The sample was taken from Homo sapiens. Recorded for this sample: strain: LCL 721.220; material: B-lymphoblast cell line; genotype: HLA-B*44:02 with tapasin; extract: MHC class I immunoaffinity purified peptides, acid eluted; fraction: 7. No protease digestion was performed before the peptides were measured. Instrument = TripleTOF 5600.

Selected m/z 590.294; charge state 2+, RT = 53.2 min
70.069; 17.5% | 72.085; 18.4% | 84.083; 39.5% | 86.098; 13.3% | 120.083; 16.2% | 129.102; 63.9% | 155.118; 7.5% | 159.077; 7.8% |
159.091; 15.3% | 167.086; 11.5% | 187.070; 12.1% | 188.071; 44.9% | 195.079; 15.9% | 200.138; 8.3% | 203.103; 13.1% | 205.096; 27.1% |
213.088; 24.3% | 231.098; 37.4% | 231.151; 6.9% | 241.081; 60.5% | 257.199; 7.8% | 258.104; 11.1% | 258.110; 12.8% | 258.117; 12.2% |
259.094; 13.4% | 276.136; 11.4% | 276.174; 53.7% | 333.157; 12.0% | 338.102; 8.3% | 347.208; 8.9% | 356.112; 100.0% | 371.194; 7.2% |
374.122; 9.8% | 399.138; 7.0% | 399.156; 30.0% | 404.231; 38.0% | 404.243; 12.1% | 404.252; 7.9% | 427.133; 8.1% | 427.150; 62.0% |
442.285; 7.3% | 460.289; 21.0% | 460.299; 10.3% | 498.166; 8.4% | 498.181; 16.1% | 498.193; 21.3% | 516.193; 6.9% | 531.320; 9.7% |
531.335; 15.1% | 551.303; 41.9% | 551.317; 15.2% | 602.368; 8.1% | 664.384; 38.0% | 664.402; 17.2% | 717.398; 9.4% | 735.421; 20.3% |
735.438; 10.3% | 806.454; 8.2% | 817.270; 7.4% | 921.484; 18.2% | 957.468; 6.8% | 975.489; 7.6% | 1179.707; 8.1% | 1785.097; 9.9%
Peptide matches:
- EEDAALFKAW (prob. 0.99)
Share of listed intensity explained: 55%; Cleavages seen: 8 of 9; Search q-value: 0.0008; Protein: Interferon regulatory factor 4 (IRF4, Q15306); Protein positions: 65-74; Protein's organism: Homo sapiens
Fragment ions: b3-18 (356.112) | b4-18 (427.150) | b2-18 (241.081) | internal FK (276.174) | y4 (551.303) | y5 (664.384) | y3 (404.231) | a2 (231.098) | y1 (205.096) | y6 (735.421) | y8 (921.484) | immonium F (120.083) | b5-18 (498.181) | immonium W (159.091) | b2 (259.094) | immonium L/I (86.098) | internal DAA (258.110) | internal DA (187.070) | y2 (276.136) | b3 (374.122) | internal FKA (347.208) | internal KA (200.138) | y7 (806.454) | internal DA-28 (159.077) | b9 (975.489) | internal DAAL (371.194) | b5 (516.193) | b9-18 (957.468)